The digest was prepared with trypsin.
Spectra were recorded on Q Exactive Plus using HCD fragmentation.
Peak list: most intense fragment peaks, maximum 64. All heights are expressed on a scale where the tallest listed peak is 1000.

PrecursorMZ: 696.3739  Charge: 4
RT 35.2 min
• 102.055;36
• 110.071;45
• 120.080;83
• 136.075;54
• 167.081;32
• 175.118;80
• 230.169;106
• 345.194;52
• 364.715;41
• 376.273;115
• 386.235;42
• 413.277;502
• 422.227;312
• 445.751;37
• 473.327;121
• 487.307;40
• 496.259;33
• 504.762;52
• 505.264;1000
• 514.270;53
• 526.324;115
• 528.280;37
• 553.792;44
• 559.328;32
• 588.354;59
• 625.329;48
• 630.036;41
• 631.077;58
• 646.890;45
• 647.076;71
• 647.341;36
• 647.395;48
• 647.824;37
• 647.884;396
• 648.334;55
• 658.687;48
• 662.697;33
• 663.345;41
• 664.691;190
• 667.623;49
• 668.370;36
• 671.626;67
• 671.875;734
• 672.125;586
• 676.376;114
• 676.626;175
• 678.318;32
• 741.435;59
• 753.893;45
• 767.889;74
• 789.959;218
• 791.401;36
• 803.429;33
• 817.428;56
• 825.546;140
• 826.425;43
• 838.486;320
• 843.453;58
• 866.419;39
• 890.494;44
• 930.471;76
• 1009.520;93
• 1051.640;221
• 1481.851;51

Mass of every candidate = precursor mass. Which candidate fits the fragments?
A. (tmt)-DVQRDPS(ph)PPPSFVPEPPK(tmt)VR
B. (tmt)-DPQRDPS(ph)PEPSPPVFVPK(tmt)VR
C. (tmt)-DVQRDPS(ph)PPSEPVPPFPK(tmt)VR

The answer is A.

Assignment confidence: 99%
Peaks accounted for: 102.06 immonium E, 120.08 immonium F, 175.12 y1, 230.17 cleaved tag, 345.19 b1, 364.72 b4^2+, 413.28 y5^2+, 422.23 b5^2+, 505.26 b7-H3PO4^2+, 526.32 y7^2+, 528.28 int. PPSFV, 553.79 b8-H3PO4^2+, 559.33 y13^3+, 625.33 int. PPPSFV, 647.34 y15^3+, 671.88 precursor-H3PO4^4+, 672.13 precursor-H3PO4^4+ iso1, 741.44 y11^2+, 767.89 b12-H3PO4^2+, 789.96 y12^2+, 817.43 b13-H3PO4^2+, 825.55 y5, 826.43 b5-NH3, 838.49 y13^2+, 843.45 b5, 866.42 b13^2+, 930.47 b15-H3PO4^2+, 1009.52 b7-H3PO4, 1051.64 y7, 1481.85 y11